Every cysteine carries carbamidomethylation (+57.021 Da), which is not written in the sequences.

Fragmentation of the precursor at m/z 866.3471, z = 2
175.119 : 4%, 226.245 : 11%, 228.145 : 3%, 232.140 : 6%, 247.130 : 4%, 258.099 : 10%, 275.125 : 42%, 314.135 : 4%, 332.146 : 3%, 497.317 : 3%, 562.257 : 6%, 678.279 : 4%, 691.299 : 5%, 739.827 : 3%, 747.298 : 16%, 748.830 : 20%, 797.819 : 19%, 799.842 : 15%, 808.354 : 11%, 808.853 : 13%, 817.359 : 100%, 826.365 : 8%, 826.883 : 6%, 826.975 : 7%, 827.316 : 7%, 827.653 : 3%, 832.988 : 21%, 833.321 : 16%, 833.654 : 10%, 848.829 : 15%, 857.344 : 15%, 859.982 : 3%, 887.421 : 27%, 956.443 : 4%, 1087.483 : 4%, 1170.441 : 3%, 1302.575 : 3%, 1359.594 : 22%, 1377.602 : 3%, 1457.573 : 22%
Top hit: HHGSQMS[Phospho]PVENSEGR
Chance of being right: 0.99
Modified residues: phosphorylation on S7 | Formula: C65H103N24O28PS | Error: -2.0 ppm | Matched intensity: 67% | Backbone bonds with an ion: 9 of 14 | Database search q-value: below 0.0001 | Neutral mass: 1730.680 Da
Annotated peaks:
parent-H3PO4(2+): 817.359
b2: 275.125
y8: 887.421
y13-H3PO4: 1359.594
y13: 1457.573
y14-H3PO4(2+): 748.830
y14(2+): 797.819
b7-H3PO4: 747.298
parent-H2O(2+): 857.344
y2: 232.140
y5: 562.257
y6: 691.299
y1: 175.119
b6: 678.279
a2: 247.130
b3-H2O: 314.135
y10-H3PO4: 1087.483
y9-H3PO4: 956.443
b10: 1170.441
y12-H3PO4: 1302.575
b3: 332.146

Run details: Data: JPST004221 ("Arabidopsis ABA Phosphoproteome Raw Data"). The sample comes from Arabidopsis thaliana. Sample conditions: strain: Col-0; genotype: wild type; material: root; treatment: abscisic acid (ABA); dose: 50 µM; time: 0 min; extract: phosphopeptide enrichment (HAMMOC). The protease here was trypsin. The fragmentation method was HCD, and the measurements were made on Q Exactive.